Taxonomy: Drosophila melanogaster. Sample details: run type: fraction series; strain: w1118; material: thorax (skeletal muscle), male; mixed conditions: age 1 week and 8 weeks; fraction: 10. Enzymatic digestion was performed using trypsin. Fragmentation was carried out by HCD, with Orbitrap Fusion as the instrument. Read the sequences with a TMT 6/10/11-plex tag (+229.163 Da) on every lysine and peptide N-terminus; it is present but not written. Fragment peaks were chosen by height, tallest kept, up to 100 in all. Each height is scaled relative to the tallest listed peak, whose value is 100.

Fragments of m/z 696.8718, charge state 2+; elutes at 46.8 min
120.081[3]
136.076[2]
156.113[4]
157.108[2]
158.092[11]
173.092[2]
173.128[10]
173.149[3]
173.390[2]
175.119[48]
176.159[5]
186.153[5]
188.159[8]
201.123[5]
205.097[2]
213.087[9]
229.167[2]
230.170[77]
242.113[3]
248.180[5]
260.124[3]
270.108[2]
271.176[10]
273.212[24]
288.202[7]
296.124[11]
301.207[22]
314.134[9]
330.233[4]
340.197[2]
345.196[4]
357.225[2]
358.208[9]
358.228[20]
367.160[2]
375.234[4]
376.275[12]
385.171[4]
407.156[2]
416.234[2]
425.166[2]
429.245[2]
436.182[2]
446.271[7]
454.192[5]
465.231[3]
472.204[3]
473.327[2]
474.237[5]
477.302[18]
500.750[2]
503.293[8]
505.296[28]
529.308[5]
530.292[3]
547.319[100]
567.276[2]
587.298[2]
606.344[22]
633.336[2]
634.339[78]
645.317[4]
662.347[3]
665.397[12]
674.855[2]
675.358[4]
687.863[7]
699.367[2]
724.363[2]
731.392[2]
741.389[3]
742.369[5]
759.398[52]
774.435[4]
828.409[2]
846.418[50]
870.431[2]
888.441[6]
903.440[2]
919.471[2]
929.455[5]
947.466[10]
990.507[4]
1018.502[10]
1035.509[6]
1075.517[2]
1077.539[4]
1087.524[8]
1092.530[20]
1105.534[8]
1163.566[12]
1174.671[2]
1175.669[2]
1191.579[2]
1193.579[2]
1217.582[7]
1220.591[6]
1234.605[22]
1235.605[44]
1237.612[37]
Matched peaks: 175.119 y1, 288.202 y2, 375.234 y3, 446.271 y4, 547.319 y5, 662.347 y6, 759.398 y7, 888.441 y8, 1035.509 y9, 1092.530 y10, 301.207 b1, 358.228 b2, 505.296 b3, 634.339 b4, 731.392 b5, 846.418 b6, 947.466 b7, 1018.502 b8, 1105.534 b9, 157.108 y1-18, 158.092 y1-17, 271.176 y2-17, 357.225 y3-18, 358.208 y3-17, 429.245 y4-17, 529.308 y5-18, 530.292 y5-17, 645.317 y6-17, 741.389 y7-18, 742.369 y7-17, 870.431 y8-18, 828.409 b6-18, 929.455 b7-18, 1087.524 b9-18, 273.212 a1, 330.233 a2, 477.302 a3, 606.344 a4, 919.471 a7, 990.507 a8, 1077.539 a9, 687.863 p-18(2+), 173.092 internal TA, 173.128 internal SL-28, 201.123 internal SL, 205.097 internal GF, 213.087 internal PD, 242.113 internal TAS-18, 260.124 internal TAS, 296.124 internal PDT-18, 314.134 internal PDT, 385.171 internal PDTA, 472.204 internal PDTAS, 120.081 imm F, 230.170 intact tag
Shortlist:
1. AGFEPDTASLR (confidence 99%)
Mods: only the fixed ones
Chemical formula: C58[13C]4H98N15[15N]O20
Calculated mass: 1391.7248 Da
Intensity explained: 75%
Bonds covered: 10 of 10
Observed mass: 1391.729 Da
Residues the ladder does not order: none